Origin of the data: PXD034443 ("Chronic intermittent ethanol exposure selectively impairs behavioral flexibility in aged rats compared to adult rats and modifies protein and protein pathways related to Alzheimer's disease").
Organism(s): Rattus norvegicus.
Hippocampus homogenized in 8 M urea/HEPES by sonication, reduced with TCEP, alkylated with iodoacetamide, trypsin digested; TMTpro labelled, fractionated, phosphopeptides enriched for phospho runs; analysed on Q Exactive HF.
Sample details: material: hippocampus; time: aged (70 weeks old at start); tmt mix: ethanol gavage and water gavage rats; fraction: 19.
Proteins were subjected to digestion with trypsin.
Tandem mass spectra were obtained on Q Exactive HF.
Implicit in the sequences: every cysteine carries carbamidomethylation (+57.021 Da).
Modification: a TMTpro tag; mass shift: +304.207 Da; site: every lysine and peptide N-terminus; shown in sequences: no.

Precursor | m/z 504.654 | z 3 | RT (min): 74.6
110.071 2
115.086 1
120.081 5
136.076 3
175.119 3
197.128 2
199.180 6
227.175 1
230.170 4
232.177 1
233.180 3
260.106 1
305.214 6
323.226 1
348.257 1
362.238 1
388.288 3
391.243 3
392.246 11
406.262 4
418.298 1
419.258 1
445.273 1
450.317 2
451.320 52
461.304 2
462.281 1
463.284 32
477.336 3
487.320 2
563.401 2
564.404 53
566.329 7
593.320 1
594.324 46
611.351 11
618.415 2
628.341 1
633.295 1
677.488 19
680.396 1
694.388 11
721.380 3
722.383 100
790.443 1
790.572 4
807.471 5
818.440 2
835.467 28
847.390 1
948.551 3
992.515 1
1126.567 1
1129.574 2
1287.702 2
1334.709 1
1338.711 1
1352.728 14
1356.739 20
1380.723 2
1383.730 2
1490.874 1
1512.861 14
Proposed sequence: TGMQILLK
Confidence: confident
Other candidates: -
Modifications: only the fixed ones
Bonds covered: 7 of 7
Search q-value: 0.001
Neutral mass: 1510.940 Da
Order not fixed by the main ion series: none
Peak identities: 722.383 b4 | 564.404 y2 | 451.320 y1 | 594.324 b3 | 463.284 b2 | 835.467 b5 | 677.488 y3 | 694.388 a4 | 566.329 a3 | 305.214 tag ion | 199.180 int IL-CO | 807.471 a5 | 406.262 b1 | 790.572 y4 | 948.551 b6 | 818.440 b5-NH3 | 227.175 int IL | 445.273 b2-H2O | 260.106 int MQ